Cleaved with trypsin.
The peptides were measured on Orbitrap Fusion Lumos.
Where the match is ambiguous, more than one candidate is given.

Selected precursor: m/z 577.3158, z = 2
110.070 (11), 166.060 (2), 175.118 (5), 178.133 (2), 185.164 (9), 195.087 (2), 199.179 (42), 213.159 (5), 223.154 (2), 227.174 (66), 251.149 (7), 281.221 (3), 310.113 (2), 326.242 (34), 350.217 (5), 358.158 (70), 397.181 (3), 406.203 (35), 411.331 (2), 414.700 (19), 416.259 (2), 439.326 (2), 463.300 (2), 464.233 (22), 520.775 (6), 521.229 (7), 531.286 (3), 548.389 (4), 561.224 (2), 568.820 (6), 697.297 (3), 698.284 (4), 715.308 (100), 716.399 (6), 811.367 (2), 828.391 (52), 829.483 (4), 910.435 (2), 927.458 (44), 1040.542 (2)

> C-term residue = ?
Residue: arginine (R).

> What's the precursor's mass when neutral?
Neutral mass: 1152.617 Da; formula: (m/z − 1.00728) × 2.

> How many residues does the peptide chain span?
11 residues long.

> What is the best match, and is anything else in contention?
LIVIHGDGSSR
Estimated probability: 99%

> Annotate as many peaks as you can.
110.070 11 H immonium
166.060 2 ?
175.118 5 y1
178.133 2 ?
185.164 9 internal IV-CO
195.087 2 internal HG
199.179 42 a2
213.159 5 internal IV
223.154 2 internal IH-CO
227.174 66 b2
251.149 7 internal IH
281.221 3 ?
310.113 2 internal HGD
326.242 34 b3
350.217 5 internal VIH
358.158 70 y7^2
397.181 3 ?
406.203 35 y4
411.331 2 a4
414.700 19 y8^2
416.259 2 ?
439.326 2 b4
463.300 2 internal IVIH
464.233 22 y9^2
520.775 6 y10^2
521.229 7 y5
531.286 3 ?
548.389 4 ?
561.224 2 y6-NH3
568.820 6 ?
697.297 3 y7-H2O
698.284 4 y7-NH3
715.308 100 y7
716.399 6 ?
811.367 2 y8-NH3
828.391 52 y8
829.483 4 ?
910.435 2 y9-NH3
927.458 44 y9
1040.542 2 y10

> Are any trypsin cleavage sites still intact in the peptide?
No missed sites.

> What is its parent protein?
YhcH/YjgK/YiaL family protein (Fjoh_4189, A5FC69), residues 47 to 57.